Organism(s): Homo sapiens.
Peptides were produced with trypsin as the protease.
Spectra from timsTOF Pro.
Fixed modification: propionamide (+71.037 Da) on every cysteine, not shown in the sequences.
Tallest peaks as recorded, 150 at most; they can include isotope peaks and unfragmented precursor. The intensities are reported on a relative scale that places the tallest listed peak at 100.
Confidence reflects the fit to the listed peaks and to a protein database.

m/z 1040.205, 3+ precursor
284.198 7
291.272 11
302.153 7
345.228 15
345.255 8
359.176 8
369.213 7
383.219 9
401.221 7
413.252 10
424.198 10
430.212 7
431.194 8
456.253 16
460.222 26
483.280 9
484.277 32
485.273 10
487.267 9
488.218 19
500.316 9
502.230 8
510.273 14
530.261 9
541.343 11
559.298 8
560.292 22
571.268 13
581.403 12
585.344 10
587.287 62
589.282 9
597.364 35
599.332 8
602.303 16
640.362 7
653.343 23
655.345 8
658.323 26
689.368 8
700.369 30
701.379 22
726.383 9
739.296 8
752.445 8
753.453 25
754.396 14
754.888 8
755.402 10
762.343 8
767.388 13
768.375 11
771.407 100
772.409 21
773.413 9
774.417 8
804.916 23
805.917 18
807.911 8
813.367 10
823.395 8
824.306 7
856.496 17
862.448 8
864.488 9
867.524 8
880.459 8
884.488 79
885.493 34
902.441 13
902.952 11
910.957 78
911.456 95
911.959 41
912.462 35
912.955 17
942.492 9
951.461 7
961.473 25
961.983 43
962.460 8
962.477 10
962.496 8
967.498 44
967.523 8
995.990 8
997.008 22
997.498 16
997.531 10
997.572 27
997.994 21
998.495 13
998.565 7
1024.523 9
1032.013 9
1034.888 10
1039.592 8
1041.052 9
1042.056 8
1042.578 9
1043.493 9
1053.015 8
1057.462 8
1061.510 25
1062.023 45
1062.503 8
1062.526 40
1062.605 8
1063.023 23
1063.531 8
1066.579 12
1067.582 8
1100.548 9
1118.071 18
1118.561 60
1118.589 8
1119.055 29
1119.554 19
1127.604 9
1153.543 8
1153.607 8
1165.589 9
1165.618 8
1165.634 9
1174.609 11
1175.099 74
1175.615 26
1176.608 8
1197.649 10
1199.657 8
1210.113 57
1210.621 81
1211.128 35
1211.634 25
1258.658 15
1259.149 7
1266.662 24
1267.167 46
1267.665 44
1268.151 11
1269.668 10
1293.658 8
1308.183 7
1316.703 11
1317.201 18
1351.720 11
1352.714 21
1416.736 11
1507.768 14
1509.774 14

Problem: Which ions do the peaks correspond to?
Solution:
y3+ +AVR: 345.228
y6+ +GNH: 653.343
y7+ +N: 767.388
y8+ +L: 880.459
y9+ +S: 967.498
y10+ +V: 1066.579
y11+ +V: 1165.634
y14+ +PAC: 1507.768
y14++: 754.396
y15++ +T: 804.916
y17++ +PD: 910.957
y18++ +T: 961.473
y19++ +A: 997.008
y20++ +E: 1061.510
y21++ +L: 1118.071
y22++ +L: 1174.609
y23++ +A: 1210.113
y24++ +I: 1266.662
y26++ +AV: 1351.720
b5+: 488.218
b6+ +V: 587.287
b7+ +I: 700.369
b8+ +A: 771.407
b9+ +L: 884.488
b10+ +L: 997.572
b12+ +EA: 1197.649
y17-NH3++: 902.441
y20-NH3++: 1053.015
y22-H2O++: 1165.589
a5+: 460.222
a9+: 856.496
int(AVI): 284.198
b8+ M+1: 772.409
b8+ M+2: 773.413
b8+ M+3: 774.417
b9+ M+1: 885.493
y17++ M+1: 911.456
y17++ M+2: 911.959
y17++ M+3: 912.462
y10+ M+1: 1067.582
y23++ M+1: 1210.621
y23++ M+2: 1211.128
y23++ M+3: 1211.634
y24++ M+1: 1267.167
y24++ M+2: 1267.665

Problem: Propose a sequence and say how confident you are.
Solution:
  MGVEAVIALLEATPDTPACVVSLNGNHAVR | very strong, 99%